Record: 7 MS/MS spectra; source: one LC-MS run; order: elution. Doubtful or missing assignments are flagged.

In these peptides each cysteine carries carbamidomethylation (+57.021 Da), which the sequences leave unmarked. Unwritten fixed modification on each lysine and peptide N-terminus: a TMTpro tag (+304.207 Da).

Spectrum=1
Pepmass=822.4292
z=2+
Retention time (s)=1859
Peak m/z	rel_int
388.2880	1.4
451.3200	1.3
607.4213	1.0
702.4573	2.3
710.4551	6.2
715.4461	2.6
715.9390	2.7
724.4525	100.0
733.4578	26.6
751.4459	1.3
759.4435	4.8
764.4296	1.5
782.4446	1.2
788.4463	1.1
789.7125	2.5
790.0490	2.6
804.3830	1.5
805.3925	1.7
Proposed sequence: S(ph)RS(ph)LERK
Reliability: very likely, 90%
Identified fragments: 451.3200 [y1], 607.4213 [y2]

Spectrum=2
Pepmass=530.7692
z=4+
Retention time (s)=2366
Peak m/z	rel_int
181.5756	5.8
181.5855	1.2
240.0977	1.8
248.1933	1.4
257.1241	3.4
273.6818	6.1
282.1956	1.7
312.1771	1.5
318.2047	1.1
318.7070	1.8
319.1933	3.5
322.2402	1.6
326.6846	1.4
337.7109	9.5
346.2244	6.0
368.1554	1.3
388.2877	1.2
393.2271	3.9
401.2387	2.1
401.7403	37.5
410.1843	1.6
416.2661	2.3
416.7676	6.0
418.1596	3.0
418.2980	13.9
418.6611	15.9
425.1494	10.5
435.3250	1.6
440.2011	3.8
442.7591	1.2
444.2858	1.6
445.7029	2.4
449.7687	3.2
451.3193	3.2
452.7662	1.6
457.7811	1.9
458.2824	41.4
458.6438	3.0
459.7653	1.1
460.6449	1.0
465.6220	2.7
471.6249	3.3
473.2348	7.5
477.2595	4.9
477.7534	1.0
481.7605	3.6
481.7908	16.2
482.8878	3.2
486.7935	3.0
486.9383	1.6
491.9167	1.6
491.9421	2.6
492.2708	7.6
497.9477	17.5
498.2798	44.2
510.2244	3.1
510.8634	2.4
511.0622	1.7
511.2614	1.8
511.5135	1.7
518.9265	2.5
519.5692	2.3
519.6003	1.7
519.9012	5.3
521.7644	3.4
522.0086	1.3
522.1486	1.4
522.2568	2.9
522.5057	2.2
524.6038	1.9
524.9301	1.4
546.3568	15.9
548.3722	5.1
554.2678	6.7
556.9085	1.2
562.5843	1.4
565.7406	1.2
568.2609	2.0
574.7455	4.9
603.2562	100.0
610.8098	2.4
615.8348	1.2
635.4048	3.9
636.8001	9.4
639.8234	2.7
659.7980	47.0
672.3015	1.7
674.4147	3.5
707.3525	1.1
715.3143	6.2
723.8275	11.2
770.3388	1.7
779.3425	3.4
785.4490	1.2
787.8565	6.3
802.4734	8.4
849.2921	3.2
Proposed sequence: IQQQLGEEAS(ph)PRSHR
Reliability: toss-up, 60%
Other possibilities: IQQQLGEEASPRS(ph)HR (long shot, 35%)
Positional isomers that this scan does not fully resolve.
Identified fragments for the first candidate: 257.1241 [internal QQ], 312.1771 [y2], 326.6846 [y5²⁺], 410.1843 [y6²⁺], 418.2980 [b1], 440.2011 [y11³⁺], 445.7029 [y7²⁺], 482.8878 [y12³⁺], 510.2244 [y8²⁺], 546.3568 [b2], 554.2678 [y10-H3PO4²⁺], 565.7406 [y9-H2O²⁺], 568.2609 [y14³⁺], 574.7455 [y9²⁺], 603.2562 [y10²⁺], 610.8098 [y11-H3PO4²⁺], 659.7980 [y11²⁺], 674.4147 [b3], 707.3525 [precursor³⁺], 715.3143 [y12-NH3²⁺], 723.8275 [y12²⁺], 779.3425 [y13-NH3²⁺], 785.4490 [b4-NH3], 787.8565 [y13²⁺], 802.4734 [b4]

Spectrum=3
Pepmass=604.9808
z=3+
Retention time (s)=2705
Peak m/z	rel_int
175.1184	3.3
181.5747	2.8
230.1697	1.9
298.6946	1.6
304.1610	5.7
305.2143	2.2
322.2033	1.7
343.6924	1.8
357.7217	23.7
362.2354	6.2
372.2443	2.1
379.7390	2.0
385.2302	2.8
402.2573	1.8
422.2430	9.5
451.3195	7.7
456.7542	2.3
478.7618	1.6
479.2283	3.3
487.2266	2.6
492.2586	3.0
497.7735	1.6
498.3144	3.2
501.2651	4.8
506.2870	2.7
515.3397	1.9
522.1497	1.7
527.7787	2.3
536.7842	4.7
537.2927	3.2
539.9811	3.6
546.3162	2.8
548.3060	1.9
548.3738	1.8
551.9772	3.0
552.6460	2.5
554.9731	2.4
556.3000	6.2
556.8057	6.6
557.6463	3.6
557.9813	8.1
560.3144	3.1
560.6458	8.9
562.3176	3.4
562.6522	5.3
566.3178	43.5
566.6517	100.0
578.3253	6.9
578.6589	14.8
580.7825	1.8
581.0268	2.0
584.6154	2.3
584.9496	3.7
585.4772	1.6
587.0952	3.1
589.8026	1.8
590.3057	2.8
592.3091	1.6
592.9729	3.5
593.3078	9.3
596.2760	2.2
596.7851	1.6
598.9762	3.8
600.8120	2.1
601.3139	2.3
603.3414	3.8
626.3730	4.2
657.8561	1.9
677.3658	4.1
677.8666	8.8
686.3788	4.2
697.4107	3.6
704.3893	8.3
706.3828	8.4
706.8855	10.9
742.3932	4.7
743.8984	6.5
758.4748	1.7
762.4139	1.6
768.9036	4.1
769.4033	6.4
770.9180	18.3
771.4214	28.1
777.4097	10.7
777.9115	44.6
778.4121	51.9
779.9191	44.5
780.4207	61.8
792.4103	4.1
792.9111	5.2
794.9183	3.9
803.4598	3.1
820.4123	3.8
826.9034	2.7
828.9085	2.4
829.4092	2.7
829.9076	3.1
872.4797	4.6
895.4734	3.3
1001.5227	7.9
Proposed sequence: GPSGTVS(ph)EAQLARR
Reliability: near certain, 99%
Identified fragments: 175.1184 [y1], 305.2143 [tag ion], 322.2033 [y5²⁺], 357.7217 [y6²⁺], 362.2354 [b1], 385.2302 [y3-NH3], 402.2573 [y3], 422.2430 [y7²⁺], 456.7542 [y8-H3PO4²⁺], 498.3144 [y4-NH3], 506.2870 [y9-H3PO4²⁺], 515.3397 [y4], 546.3162 [b3], 556.8057 [y10-H3PO4²⁺], 598.9762 [precursor-H2O³⁺], 603.3414 [b4], 626.3730 [y5-NH3], 677.3658 [y13-H3PO4²⁺], 686.3788 [b5-H2O], 697.4107 [y6-NH3], 704.3893 [b5], 770.9180 [b13-H3PO4²⁺], 771.4214 [b13-H3PO4²⁺ isotope], 803.4598 [b6], 872.4797 [b7-H3PO4], 1001.5227 [b8-H3PO4]

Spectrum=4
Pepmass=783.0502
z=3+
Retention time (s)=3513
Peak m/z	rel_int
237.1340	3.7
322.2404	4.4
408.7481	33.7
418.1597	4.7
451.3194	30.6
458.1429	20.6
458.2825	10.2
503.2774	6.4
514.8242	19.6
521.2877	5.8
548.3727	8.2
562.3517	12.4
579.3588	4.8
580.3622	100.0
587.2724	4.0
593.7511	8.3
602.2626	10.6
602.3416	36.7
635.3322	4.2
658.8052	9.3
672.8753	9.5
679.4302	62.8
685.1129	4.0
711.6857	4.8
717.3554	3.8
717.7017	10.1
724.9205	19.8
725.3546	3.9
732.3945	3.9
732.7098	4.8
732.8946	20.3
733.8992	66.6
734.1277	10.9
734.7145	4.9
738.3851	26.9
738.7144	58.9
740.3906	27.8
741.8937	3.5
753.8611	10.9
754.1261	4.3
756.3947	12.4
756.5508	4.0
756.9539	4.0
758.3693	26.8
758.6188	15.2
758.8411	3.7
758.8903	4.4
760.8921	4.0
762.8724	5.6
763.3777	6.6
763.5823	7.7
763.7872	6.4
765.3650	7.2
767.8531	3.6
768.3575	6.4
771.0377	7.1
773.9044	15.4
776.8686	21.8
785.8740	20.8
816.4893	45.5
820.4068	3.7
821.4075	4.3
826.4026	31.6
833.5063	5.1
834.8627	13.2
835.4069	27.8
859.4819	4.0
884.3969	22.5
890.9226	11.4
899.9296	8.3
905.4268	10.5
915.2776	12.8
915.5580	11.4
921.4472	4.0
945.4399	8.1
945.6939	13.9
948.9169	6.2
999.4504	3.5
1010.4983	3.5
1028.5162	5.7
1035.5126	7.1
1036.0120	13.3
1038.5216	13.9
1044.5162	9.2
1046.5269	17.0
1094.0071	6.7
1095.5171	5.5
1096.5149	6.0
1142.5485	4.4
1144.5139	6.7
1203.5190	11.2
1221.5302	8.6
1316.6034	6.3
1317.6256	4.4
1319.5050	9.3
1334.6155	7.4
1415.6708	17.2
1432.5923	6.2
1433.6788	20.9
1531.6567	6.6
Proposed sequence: SENNS(ph)SNSDIVHVEK
Reliability: likely, 65%
Other possibilities: SENNSS(ph)NSDIVHVEK (long shot, 30%)
Positional isomers that this scan does not fully resolve.
Identified fragments for the first candidate: 408.7481 [y4²⁺], 451.3194 [y1], 458.2825 [y5²⁺], 503.2774 [b2-H2O], 514.8242 [y6²⁺], 521.2877 [b2], 562.3517 [y2-H2O], 580.3622 [y2], 635.3322 [b3], 672.8753 [y9²⁺], 679.4302 [y3], 785.8740 [b12-H3PO4²⁺], 816.4893 [y4], 834.8627 [b12²⁺], 835.4069 [b13-H3PO4²⁺], 884.3969 [b13²⁺], 899.9296 [b14-H3PO4²⁺], 905.4268 [b6-H3PO4], 915.5580 [y5], 948.9169 [b14²⁺], 1221.5302 [b9-H3PO4], 1319.5050 [b9], 1334.6155 [b10-H3PO4], 1432.5923 [b10], 1433.6788 [b11-H3PO4], 1531.6567 [b11]

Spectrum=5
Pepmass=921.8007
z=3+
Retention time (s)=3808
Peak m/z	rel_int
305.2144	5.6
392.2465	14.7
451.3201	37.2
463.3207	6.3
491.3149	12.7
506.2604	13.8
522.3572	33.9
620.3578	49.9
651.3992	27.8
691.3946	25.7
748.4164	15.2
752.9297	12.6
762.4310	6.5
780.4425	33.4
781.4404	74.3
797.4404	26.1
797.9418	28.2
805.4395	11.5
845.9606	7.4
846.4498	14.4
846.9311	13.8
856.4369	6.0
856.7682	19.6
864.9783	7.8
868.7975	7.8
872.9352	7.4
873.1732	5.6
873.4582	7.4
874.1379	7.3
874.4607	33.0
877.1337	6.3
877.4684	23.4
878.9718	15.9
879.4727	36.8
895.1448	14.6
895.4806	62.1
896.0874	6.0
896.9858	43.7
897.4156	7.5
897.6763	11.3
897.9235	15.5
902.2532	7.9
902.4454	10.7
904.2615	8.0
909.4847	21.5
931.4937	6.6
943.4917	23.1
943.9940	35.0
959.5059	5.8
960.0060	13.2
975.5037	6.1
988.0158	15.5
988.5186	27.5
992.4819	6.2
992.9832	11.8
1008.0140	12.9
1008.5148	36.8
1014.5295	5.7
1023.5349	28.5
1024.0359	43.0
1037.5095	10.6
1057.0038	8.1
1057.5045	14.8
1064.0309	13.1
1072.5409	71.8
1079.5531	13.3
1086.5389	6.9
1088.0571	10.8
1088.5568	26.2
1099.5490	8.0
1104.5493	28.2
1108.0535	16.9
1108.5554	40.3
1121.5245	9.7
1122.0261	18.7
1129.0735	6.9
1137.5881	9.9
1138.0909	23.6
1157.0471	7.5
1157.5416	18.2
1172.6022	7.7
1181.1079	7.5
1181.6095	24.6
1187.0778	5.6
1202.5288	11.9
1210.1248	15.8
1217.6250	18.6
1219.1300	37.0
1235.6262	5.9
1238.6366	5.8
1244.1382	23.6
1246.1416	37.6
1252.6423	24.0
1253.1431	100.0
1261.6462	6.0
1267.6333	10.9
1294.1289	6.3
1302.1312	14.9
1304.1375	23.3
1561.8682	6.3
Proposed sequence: SVEAGGS(ph)TEGKYEEEAK
Reliability: very likely, 90%
Other possibilities: SVEAGGST(ph)EGKYEEEAK (long shot, 10%)
Positional isomers that this scan does not fully resolve.
Identified fragments for the first candidate: 305.2144 [tag ion], 392.2465 [b1], 451.3201 [y1], 463.3207 [a2], 491.3149 [b2], 522.3572 [y2], 620.3578 [b3], 651.3992 [y3], 691.3946 [b4], 748.4164 [b5], 752.9297 [y7²⁺], 762.4310 [y4-H2O], 780.4425 [y4], 781.4404 [y8²⁺], 797.4404 [b11-H3PO4²⁺], 797.9418 [b11-H3PO4²⁺ isotope], 805.4395 [b6], 845.9606 [y9²⁺], 874.4607 [b7-H3PO4], 878.9718 [b12-H3PO4²⁺], 909.4847 [y5], 943.4917 [b13-H3PO4²⁺], 943.9940 [b13-H3PO4²⁺ isotope], 959.5059 [y12-H3PO4²⁺], 960.0060 [y12-H3PO4²⁺ isotope], 975.5037 [b8-H3PO4], 988.0158 [y13-H3PO4²⁺], 988.5186 [y13-H3PO4²⁺ isotope], 992.4819 [b13²⁺], 992.9832 [b13²⁺ isotope], 1008.0140 [b14-H3PO4²⁺], 1023.5349 [y14-H3PO4²⁺], 1024.0359 [y14-H3PO4²⁺ isotope], 1057.0038 [b14²⁺], 1057.5045 [b14²⁺ isotope], 1072.5409 [y6], 1088.0571 [y15-H3PO4²⁺], 1088.5568 [y15-H3PO4²⁺ isotope], 1104.5493 [b9-H3PO4], 1108.0535 [b16-H3PO4²⁺], 1108.5554 [b16-H3PO4²⁺ isotope], 1121.5245 [b15²⁺], 1122.0261 [b15²⁺ isotope], 1137.5881 [y16-H3PO4²⁺], 1138.0909 [y16-H3PO4²⁺ isotope], 1157.0471 [b16²⁺], 1157.5416 [b16²⁺ isotope], 1202.5288 [b9], 1561.8682 [y8]

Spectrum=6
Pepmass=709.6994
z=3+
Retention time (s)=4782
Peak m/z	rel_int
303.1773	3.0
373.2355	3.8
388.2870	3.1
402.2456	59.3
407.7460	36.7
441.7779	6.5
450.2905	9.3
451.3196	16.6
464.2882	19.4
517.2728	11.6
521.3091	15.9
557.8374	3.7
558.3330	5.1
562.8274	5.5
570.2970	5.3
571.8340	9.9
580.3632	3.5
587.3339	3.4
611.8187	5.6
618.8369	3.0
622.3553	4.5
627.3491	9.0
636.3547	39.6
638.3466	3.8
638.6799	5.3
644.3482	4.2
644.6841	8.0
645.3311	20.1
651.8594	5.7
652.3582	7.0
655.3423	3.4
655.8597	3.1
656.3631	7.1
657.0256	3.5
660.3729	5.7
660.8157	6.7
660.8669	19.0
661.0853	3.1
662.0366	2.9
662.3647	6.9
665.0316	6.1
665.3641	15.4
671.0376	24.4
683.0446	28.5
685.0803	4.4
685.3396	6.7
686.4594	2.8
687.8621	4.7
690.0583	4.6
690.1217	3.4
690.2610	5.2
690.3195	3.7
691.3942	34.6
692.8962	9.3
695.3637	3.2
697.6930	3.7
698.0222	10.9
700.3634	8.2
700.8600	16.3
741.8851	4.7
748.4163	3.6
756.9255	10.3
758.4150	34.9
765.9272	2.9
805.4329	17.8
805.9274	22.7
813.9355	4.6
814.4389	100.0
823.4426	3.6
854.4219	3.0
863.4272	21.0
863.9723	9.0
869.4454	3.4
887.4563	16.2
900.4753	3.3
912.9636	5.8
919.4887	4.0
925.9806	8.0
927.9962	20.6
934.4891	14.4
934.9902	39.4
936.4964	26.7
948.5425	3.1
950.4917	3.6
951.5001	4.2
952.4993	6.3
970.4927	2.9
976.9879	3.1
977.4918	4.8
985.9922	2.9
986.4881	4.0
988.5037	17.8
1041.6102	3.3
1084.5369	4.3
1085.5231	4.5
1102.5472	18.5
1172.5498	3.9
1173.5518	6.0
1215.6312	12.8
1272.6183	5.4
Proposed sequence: RNLGS(ph)INTELQDVQR
Reliability: near certain, 99%
Identified fragments: 303.1773 [y2], 373.2355 [b4²⁺], 402.2456 [y3], 407.7460 [b5-H3PO4²⁺], 464.2882 [b6-H3PO4²⁺], 517.2728 [y4], 521.3091 [b7-H3PO4²⁺], 558.3330 [b2-NH3], 570.2970 [b7²⁺], 571.8340 [b8-H3PO4²⁺], 611.8187 [b8-H2O²⁺], 636.3547 [b9-H3PO4²⁺], 645.3311 [y5], 685.3396 [b9²⁺], 692.8962 [b10-H3PO4²⁺], 741.8851 [b10²⁺], 756.9255 [b11-H3PO4²⁺], 758.4150 [y6], 814.4389 [b12-H3PO4²⁺], 854.4219 [b12-H2O²⁺], 863.4272 [b12²⁺], 863.9723 [b13-H3PO4²⁺], 869.4454 [y7-H2O], 887.4563 [y7], 912.9636 [b13²⁺], 927.9962 [b14-H3PO4²⁺], 970.4927 [y8-H2O], 976.9879 [b14²⁺], 977.4918 [b14²⁺ isotope], 988.5037 [y8], 1041.6102 [b7-H3PO4], 1084.5369 [y9-H2O], 1085.5231 [y9-NH3], 1102.5472 [y9], 1215.6312 [y10]

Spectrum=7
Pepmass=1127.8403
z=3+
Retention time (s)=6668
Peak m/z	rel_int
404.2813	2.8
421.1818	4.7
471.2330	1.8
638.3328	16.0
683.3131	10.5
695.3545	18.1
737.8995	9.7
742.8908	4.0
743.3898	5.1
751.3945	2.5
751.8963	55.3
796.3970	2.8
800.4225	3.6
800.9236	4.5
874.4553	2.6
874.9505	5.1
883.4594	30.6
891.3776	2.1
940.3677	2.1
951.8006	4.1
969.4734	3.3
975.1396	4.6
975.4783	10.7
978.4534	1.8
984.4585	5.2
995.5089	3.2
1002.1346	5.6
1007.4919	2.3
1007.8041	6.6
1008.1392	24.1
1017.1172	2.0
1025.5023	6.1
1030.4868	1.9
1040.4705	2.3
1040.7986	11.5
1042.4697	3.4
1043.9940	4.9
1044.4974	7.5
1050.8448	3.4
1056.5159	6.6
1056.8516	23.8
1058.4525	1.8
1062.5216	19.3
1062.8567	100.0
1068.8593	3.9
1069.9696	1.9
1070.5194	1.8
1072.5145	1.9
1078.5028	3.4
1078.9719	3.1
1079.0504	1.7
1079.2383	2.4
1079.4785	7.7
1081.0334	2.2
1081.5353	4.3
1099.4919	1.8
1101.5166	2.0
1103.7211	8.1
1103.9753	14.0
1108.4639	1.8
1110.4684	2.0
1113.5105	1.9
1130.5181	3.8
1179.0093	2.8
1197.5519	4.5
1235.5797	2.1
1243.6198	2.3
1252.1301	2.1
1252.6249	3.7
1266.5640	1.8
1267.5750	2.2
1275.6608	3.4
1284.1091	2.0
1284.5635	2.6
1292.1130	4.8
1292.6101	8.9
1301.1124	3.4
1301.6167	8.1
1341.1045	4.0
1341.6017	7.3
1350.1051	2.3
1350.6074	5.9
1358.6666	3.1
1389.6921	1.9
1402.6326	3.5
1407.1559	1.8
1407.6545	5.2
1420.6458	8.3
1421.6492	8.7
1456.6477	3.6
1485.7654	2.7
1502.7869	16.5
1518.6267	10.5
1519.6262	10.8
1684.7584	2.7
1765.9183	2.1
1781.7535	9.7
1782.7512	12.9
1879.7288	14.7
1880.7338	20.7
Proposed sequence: VVGGRENGSDNLPPS(ph)PGS(ph)GDQTLPDHAPF
Reliability: very likely, 90%
Identified fragments: 404.2813 [b1], 421.1818 [internal PDHA], 471.2330 [y4], 638.3328 [b10²⁺], 683.3131 [y6], 695.3545 [b11²⁺], 742.8908 [b12-H2O²⁺], 743.3898 [b12-NH3²⁺], 751.8963 [b12²⁺], 796.3970 [y7], 800.4225 [b13²⁺], 800.9236 [b13²⁺ isotope], 883.4594 [b15-H3PO4²⁺], 891.3776 [y17-H3PO4²⁺], 940.3677 [y17²⁺], 1007.4919 [y9-H2O], 1025.5023 [y9], 1043.9940 [b18-H3PO4²⁺], 1044.4974 [b18-H3PO4²⁺ isotope], 1072.5145 [b19-H3PO4²⁺], 1179.0093 [b20²⁺], 1197.5519 [y11], 1266.5640 [y12-H3PO4], 1267.5750 [y12-H3PO4 isotope], 1275.6608 [b10], 1284.5635 [b22-H2O²⁺], 1301.1124 [b23-H3PO4²⁺], 1301.6167 [b23-H3PO4²⁺ isotope], 1341.1045 [b23-H2O²⁺], 1341.6017 [b23-NH3²⁺], 1350.1051 [b23²⁺], 1350.6074 [b23²⁺ isotope], 1389.6921 [b11], 1407.1559 [b25-H3PO4²⁺], 1407.6545 [b25-H3PO4²⁺ isotope], 1420.6458 [y14-H3PO4], 1421.6492 [y14-H3PO4 isotope], 1485.7654 [b12-NH3], 1502.7869 [b12], 1518.6267 [y14], 1519.6262 [y14 isotope], 1765.9183 [b15-H3PO4], 1781.7535 [y17-H3PO4], 1782.7512 [y17-H3PO4 isotope], 1879.7288 [y17], 1880.7338 [y17 isotope]

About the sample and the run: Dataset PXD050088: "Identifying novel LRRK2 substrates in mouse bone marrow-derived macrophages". The sample was obtained from Mus musculus. The study asks how the Parkinson's disease-linked LRRK2 G2019S variant, and a kinase-dead D1994A mutant, change LRRK2 substrate phosphorylation in mouse bone marrow-derived macrophages after lysosomal damage. Wild-type and mutant macrophages, untreated or treated with LLOMe, were compared by TMTpro 16-plex proteomics and phosphoproteomics with four replicates per condition. The sample: material: bone marrow-derived macrophages. Digestion: trypsin. Mass spectrometer: Orbitrap Eclipse. Fragmentation method: CID.